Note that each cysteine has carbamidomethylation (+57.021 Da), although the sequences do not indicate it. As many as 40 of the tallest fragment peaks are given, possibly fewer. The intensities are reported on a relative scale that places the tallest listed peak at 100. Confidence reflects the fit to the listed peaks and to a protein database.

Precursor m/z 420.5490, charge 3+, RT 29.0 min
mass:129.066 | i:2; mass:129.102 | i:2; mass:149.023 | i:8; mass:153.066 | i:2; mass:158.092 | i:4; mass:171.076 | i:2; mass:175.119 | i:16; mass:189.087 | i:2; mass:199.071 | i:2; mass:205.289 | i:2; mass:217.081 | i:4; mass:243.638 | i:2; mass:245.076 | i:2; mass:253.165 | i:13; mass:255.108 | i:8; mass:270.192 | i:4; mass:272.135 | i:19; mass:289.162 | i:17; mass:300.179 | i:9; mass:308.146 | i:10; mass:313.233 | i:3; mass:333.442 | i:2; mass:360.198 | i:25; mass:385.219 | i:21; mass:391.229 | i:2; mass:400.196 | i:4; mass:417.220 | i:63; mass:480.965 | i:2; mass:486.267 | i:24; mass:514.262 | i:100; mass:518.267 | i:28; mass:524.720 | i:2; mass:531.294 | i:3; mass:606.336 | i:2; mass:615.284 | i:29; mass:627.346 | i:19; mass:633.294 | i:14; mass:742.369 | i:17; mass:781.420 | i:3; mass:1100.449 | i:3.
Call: IRDEIDTGANR [99%]
Modifications: none; Molecular formula: C50H86N18O20; Error: -1.1 ppm; Intensity explained: 88%; Bonds covered: 9 of 10; Source protein: Zinc finger protein 114 (ZNF114, Q8NC26); Protein positions: 210-220; Neutral mass: 1258.625 Da
Peak assignments: 514.262 = b4; 417.220 = y4; 615.284 = y6-H2O; 518.267 = y5; 360.198 = y3; 486.267 = a4; 385.219 = b3; 627.346 = b5; 272.135 = y2-NH3; 289.162 = y2; 742.369 = b6; 175.119 = y1; 633.294 = y6; 253.165 = b2-NH3; 308.146 = y6-H2O(2+); 217.081 = int DT; 400.196 = y4-NH3; 158.092 = y1-NH3; 270.192 = b2; 245.076 = int DE; 189.087 = int DT-CO; 129.066 = int GA; 199.071 = int DT-H2O

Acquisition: Species of origin: Homo sapiens. Fragmentation = HCD.